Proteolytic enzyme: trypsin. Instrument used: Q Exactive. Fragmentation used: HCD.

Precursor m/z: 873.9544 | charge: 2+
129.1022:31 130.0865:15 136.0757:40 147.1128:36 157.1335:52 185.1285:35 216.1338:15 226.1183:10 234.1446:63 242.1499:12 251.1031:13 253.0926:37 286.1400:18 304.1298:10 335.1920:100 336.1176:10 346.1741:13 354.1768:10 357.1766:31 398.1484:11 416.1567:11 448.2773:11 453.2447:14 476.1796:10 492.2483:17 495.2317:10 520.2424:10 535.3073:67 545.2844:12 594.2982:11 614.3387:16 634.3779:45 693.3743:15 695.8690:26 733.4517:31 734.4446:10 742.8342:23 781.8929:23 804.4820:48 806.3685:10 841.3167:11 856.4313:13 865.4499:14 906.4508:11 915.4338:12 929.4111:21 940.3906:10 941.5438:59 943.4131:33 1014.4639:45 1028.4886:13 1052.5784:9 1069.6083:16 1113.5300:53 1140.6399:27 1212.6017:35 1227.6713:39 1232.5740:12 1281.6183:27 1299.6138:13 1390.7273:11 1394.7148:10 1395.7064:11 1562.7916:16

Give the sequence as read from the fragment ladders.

For precursor m/z 873.9544 and charge 2+: neutral mass 1745.894 Da.

y ions: C-terminus first, starting mass water plus a proton (19.018):
y1 147.1128: +128.0950 = K
y2 234.1446: +87.0318 = S
y3 335.1920: +101.0474 = T
y4 448.2773: +113.0853 = L/I
y5 535.3073: +87.0300 = S
y6 634.3779: +99.0706 = V
y7 733.4517: +99.0738 = V
y8 804.4820: +71.0303 = A
y9 941.5438: +137.0618 = H
y10 1069.6083: +128.0645 = Q
y11 1140.6399: +71.0316 = A
y12 1227.6713: +87.0314 = S
y13 1390.7273: +163.0560 = Y
y15 1562.7916: +172.0643 = a gap that could be D + G
MH+ - last y ion: 184.11 = a gap that could be A + L/I

Start at 1.007 (a proton) and follow the b series from the N-terminus:
b2 185.1285: +184.1212 = a gap that could be A + L/I
b3 242.1499: +57.0214 = G
b4 357.1766: +115.0267 = D
b5 520.2424: +163.0658 = Y
b(n) 806.3685: +286.1261 = a gap of unknown composition
b(n) 1014.4639: +208.0954 = a gap that could be A + H
b(n) 1113.5300: +99.0661 = V
b(n) 1212.6017: +99.0717 = V

These singly charged ions give only part of the sequence: {184.1212}GDYSAQHAVVSLTSK. Leu and Ile weigh the same, so both are written L.

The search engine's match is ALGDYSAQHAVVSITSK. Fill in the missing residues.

184.1212: AL, 184.121 by calculation
Whole peptide: calculated 1745.895 Da, measured 1745.894.

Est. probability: 0.99
Fragment matches: 335.19 -> y3 | 535.31 -> y5 | 234.14 -> y2 | 941.54 -> y9 | 1113.53 -> b11 | 157.13 -> a2 | 804.48 -> y8 | 1014.46 -> b10 | 634.38 -> y6 | 136.08 -> Y immonium | 1227.67 -> y12 | 147.11 -> y1 | 185.13 -> b2 | 1212.60 -> b12 | 357.18 -> b4 | 129.10 -> y1-H2O | 733.45 -> y7 | 1281.62 -> b13-H2O | 1140.64 -> y11 | 695.87 -> y13 2+ | 781.89 -> y15 2+ | 286.14 -> internal LGD | 492.25 -> a5 | 1069.61 -> y10 | 614.34 -> y12 2+ | 1562.79 -> y15 | 130.09 -> y1-NH3 | 216.13 -> y2-H2O | 865.45 -> precursor-NH3 2+ | 251.10 -> internal YS | 242.15 -> b3 | 448.28 -> y4 | 1395.71 -> b14-H2O M+1 | 1390.73 -> y13 | 1394.71 -> b14-H2O | 520.24 -> b5 | 806.37 -> b8 | 336.12 -> internal GDY | 1052.58 -> y10-NH3